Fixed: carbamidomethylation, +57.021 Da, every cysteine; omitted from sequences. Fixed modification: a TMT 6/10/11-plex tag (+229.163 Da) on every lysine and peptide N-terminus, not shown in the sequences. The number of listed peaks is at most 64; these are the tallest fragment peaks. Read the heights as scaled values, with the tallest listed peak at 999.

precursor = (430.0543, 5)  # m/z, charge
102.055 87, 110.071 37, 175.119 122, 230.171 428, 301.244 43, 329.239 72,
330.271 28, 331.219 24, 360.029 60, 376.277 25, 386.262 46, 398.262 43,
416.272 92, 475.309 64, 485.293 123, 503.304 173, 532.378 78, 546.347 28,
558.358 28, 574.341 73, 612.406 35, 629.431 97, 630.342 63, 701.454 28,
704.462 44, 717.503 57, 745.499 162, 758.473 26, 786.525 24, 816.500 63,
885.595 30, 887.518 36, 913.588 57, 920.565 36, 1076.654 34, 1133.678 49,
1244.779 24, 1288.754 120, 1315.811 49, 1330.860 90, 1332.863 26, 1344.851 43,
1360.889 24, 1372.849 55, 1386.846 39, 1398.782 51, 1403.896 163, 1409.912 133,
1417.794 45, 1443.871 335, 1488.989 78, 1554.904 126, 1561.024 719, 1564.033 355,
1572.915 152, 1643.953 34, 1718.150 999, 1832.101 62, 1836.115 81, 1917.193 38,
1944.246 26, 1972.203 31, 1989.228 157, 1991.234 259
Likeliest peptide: VSSAEGAAKEEPKR
Certainty: 99%
Lower-ranked matches: -
PTMs: only the fixed ones
Elemental formula: C84[13C]12H163N22[15N]3O29
Bonds covered: 13 of 13
Protein match: Non-histone chromosomal protein HMG-14 (HMGN1, P05114)
Protein positions: 6-19
Neutral mass: 2145.235 Da
Order taken from the database: none
Fragment matches: y1 +R 175.12; y2 +K 532.38; y3 +P 629.43; y4 +E 758.47; y5 +E 887.52; y6 +K 1244.78; y7 +A 1315.81; y8 +A 1386.85; y9 +G 1443.87; y10 +E 1572.92; y11 +A 1643.95; b1 +V 329.24; b2 +S 416.27; b3 +S 503.30; b4 +A 574.34; y3-NH3 612.41; y10-H2O 1554.90; b2-H2O 398.26; b3-H2O 485.29; a1 301.24; a3 475.31; a4 546.35; imm E 102.06; tag ion 230.17

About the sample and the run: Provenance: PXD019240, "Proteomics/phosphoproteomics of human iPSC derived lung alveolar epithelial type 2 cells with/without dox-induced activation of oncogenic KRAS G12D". Source species: Homo sapiens. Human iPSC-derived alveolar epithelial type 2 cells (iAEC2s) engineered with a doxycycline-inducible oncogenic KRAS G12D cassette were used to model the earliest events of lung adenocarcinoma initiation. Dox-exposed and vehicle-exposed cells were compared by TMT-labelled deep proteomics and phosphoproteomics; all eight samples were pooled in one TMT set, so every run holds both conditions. Recorded for this sample: strain: iPSC line with NKX2-1 GFP and SFTPC tdTomato reporters; material: iPSC-derived alveolar epithelial type 2 cells; genotype: doxycycline-inducible KRAS G12D in AAVS1; extract: whole proteome; tmt mix: doxycycline vs vehicle. Enzyme: trypsin. MS used: Q Exactive HF-X. Peaks come from MaxQuant's processed lists, in which most multiply charged fragments are given as 1+.